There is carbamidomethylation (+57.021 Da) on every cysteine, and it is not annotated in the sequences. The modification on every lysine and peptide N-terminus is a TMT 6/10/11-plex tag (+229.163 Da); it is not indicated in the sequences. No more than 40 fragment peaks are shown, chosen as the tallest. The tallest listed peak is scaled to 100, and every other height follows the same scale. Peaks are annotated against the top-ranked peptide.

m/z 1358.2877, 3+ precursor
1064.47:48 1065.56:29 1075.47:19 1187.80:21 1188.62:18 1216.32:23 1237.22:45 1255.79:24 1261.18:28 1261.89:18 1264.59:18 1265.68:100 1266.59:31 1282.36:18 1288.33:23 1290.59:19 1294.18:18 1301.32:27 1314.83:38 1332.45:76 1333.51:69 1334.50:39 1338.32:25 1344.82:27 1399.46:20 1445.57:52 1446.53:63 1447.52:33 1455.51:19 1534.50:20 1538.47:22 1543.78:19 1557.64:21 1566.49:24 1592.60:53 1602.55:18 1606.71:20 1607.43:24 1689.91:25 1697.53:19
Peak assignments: no assignments
Peptide call: no reliable match

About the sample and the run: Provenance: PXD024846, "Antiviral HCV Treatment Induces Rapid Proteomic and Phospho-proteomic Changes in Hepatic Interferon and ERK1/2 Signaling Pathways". Source species: Homo sapiens. Experimental condition: material: liver biopsy; clinical group: chronic hepatitis C virus infection; treatment: before and after direct-acting antiviral therapy mixed in TMT plex. The mass spectrometer used for acquisition was Orbitrap Fusion. Fragment tolerance: 0.5 m/z.